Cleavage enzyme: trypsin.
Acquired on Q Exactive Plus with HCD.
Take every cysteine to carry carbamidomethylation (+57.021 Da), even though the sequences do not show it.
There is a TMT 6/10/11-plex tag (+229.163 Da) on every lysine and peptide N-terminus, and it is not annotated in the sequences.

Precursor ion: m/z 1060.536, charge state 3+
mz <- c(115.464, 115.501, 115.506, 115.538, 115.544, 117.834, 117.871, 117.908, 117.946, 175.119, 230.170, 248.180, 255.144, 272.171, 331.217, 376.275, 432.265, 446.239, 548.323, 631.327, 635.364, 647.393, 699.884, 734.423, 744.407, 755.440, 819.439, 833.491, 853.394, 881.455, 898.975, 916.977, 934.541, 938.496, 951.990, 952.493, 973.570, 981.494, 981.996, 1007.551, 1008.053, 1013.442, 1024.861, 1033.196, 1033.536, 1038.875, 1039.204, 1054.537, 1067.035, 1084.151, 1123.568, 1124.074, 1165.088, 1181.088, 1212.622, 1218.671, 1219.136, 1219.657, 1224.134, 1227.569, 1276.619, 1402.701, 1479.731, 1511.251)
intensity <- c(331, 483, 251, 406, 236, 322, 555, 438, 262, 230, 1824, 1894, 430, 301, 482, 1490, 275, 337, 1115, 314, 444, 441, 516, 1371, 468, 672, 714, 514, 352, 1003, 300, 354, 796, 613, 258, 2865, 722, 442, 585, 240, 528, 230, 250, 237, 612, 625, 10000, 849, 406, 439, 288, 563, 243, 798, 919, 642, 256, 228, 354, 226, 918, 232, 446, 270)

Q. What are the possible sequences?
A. TTCFNCITGVYKPTSGDIM(ox)LSSPR
Posterior probability: 0.99

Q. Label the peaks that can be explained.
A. {"y1": 175.12, "y2": 272.17, "y4": 446.24, "y7": 819.44, "y12": 1276.62, "y14++": 898.98, "b1": 331.22, "b2": 432.27, "b6": 1013.44, "b8": 1227.57, "b12++": 952.49, "b16++": 1123.57, "b17++": 1181.09, "y2-NH3": 255.14, "y7-CH4SO": 755.44, "y12-CH4SO": 1212.62, "b21-NH3++": 1402.70, "precursor-CH4SO+++": 1039.20, "precursor-H2O+++": 1054.54, "tag ion": 230.17, "b16++ M+1": 1124.07}